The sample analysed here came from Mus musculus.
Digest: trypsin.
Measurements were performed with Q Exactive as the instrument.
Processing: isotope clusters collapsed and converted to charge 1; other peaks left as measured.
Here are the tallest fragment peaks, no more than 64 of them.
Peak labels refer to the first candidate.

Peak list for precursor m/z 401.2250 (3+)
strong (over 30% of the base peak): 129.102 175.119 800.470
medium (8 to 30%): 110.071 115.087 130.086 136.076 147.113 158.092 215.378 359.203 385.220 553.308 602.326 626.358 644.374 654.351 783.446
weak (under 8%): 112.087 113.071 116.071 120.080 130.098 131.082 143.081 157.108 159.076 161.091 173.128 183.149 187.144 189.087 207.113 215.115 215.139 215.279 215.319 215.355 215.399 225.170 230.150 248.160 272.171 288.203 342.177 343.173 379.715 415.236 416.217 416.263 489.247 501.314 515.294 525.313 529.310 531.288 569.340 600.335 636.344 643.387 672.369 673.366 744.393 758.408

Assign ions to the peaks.
175.119  y1
359.203  y3
515.294  y5
602.326  y6
673.366  y7
158.092  b3^2+
529.310  b5
744.393  b8
157.108  y1-18
342.177  y3-17
501.314  a5
112.087  immonium R-17

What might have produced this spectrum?
RASTLASGVPSR (prob. 99%)

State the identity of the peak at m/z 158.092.
The signal at m/z 158.092 is annotated b3^2+: the first 3 residues (RAS), charge 2+.

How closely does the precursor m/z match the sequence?
The m/z calculates to 401.2264, so the error is -3.6 ppm.